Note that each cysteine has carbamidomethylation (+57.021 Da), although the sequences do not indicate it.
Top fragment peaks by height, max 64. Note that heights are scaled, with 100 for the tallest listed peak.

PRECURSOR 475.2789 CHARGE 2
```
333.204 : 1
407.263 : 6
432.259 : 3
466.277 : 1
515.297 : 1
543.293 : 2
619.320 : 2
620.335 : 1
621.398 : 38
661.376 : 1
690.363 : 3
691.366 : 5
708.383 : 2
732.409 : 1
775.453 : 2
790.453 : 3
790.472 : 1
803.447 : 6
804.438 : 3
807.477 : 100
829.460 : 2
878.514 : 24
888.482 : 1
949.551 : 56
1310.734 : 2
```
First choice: AAWK[hydroxyisobutyryl]FIK
Confidence: high, 90%
PTMs: hydroxyisobutyrylation on K4 | Formula: C48H72N10O10 | Intensity explained: 92% | Bond coverage: 6 of 6 | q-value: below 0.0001 | Source protein: Puromycin-sensitive aminopeptidase (Npepps, Q11011) | Protein positions: 827-833 | Species: Mus musculus | Stretches of unproven order: none
Identified fragments:
ion	m/z
y5+	807.477
prec+	949.551
y4+	621.398
y6+	878.514
b6+	803.447
y3+	407.263
b5+	690.363
y5-NH3+	790.453
a6+	775.453
b4+	543.293
internal AWK[hydroxyisobutyryl]F	619.320
a4+	515.297
prec-H2O++	466.277
internal WK[hydroxyisobutyryl]FI	661.376

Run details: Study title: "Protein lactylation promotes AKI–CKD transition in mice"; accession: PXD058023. Organism(s): Mus musculus. Recorded for this sample: material: kidney. Cleavage enzyme: trypsin. The instrument used was timsTOF Pro. Charge deconvolution was applied to those fragments whose charge was readable.